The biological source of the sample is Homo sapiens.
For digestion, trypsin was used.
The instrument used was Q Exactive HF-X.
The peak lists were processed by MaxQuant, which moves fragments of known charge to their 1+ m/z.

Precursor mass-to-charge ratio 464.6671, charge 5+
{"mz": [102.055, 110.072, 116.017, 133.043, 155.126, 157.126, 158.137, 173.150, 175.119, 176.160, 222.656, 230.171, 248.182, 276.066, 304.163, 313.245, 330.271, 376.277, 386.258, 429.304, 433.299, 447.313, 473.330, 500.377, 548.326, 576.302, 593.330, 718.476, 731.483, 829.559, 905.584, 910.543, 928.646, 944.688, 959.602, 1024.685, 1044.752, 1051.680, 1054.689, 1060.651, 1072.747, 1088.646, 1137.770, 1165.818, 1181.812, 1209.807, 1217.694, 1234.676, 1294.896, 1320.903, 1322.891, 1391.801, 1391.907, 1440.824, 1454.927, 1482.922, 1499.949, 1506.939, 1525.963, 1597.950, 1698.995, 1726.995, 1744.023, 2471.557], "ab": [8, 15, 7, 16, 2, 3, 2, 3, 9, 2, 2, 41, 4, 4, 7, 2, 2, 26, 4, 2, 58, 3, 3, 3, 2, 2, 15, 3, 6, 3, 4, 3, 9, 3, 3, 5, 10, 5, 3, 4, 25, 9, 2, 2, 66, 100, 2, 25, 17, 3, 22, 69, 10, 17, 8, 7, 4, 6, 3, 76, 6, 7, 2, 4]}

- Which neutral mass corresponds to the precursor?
  Neutral mass = 5 × (m/z − 1.00728) = 2318.299 Da.

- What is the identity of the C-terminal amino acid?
  Lysine, written K.

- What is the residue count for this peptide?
  11 residues in total.

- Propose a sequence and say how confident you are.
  {"[TMT6plex]-K[TMT6plex]K[TMT6plex]QHIC[Carbamidomethyl]DEC[Carbamidomethyl]GK[TMT6plex]": "99%"}

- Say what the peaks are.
  102.055: imm. E, 110.072: imm. H, 133.043: imm. C(cam), 230.171: tag ion, 276.066: C[Carbamidomethyl]D internal, 376.277: y1, 433.299: y2, 576.302: y3-NH3, 593.330: y3, 944.688: b2, 1044.752: a3, 1072.747: b3, 1181.812: a4, 1209.807: b4, 1294.896: a5, 1322.891: b5, 1454.927: a6, 1482.922: b6, 1597.950: b7, 1698.995: a8, 1726.995: b8

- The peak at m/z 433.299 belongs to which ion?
  m/z 433.299 represents y2, namely the last 2 residues (GK), charge 1+.

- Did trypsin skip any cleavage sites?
  2: after K1 and K2.

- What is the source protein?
  Zinc finger protein 24 (ZNF24, P17028), residues 248 to 258.

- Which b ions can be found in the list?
  b2, b3, b4, b5, b6, b7 and b8.